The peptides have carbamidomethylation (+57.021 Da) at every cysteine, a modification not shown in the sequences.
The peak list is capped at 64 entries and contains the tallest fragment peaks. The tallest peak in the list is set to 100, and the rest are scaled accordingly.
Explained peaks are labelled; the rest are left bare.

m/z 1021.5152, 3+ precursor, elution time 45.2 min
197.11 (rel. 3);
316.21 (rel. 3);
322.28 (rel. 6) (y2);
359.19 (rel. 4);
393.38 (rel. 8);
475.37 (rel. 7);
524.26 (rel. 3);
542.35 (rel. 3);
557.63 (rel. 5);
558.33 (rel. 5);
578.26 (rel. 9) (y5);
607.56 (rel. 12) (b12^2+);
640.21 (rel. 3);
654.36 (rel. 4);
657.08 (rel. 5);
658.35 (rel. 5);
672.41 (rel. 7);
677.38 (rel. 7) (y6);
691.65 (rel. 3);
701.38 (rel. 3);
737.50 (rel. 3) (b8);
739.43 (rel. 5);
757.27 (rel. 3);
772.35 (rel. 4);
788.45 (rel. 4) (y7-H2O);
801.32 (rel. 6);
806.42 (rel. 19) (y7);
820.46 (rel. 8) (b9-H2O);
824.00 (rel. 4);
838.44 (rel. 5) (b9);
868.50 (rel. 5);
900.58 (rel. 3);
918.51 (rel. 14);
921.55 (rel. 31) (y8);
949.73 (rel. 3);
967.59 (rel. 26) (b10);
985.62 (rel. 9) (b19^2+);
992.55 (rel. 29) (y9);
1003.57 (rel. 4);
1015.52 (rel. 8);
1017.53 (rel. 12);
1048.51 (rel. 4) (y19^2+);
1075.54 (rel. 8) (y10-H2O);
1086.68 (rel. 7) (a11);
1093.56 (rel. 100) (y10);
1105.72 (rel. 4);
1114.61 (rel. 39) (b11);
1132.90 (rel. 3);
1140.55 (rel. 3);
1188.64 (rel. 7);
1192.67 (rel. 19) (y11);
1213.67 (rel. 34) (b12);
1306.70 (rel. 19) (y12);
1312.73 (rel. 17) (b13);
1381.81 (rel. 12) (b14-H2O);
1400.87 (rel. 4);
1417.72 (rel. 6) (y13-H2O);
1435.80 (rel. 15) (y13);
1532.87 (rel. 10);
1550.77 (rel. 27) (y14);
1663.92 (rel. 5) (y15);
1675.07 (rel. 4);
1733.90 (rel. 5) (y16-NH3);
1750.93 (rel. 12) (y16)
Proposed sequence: VPVPSGSITEFVVSLDENVTADEVNAAFR
Conf.: 99%
Theoretical neutral mass: 3061.5244 Da
Mass error: -0.2 ppm
Share of listed intensity explained: 73%
Order not fixed by the main ion series: V1-I8, N25-A27, F28-R29

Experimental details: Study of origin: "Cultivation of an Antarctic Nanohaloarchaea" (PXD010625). Conditions of this sample: run type: fraction series; organism: Candidatus Nanohaloarchaeum antarcticus with Halorubrum lacusprofundi (enrichment co-culture); material: cells (whole cell protein extract); extract: SDS-PAGE gel slice, in-gel trypsin digest; fraction: gel slice below 52 kDa. Peptides were generated by digestion with trypsin. Source instrument: Orbitrap Fusion Lumos. Fragment masses are of low resolution, good to about 0.5 m/z.